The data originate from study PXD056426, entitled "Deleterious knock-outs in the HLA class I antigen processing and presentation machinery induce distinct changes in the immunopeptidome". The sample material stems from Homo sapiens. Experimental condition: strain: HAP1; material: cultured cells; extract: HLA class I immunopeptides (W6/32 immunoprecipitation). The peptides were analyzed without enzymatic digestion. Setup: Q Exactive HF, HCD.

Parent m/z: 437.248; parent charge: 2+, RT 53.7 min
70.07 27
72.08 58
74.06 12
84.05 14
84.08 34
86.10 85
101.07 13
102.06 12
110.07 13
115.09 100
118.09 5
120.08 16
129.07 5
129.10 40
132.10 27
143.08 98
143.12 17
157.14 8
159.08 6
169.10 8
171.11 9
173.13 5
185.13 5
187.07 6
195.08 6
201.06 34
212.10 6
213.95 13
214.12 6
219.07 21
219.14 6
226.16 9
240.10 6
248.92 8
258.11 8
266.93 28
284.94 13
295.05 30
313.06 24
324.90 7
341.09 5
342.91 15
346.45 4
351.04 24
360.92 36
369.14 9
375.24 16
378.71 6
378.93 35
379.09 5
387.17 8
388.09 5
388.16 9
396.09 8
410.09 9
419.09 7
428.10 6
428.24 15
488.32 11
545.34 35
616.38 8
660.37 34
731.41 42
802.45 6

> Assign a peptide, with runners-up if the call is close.
AAADGRLSL
Probability: 0.90
Other contenders: AAADSAVRL (confidence 0.05)

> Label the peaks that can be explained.
immonium L/I 86.10
a2 115.09
y1 132.10
b2 143.08
b3 214.12
y2 219.14
internal-AAD 258.11
precursor-H2O²⁺ 428.24
y4 488.32
y5 545.34
y6 660.37
y7 731.41
y8 802.45

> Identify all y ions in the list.
y1, y2, y4, y5, y6, y7 and y8.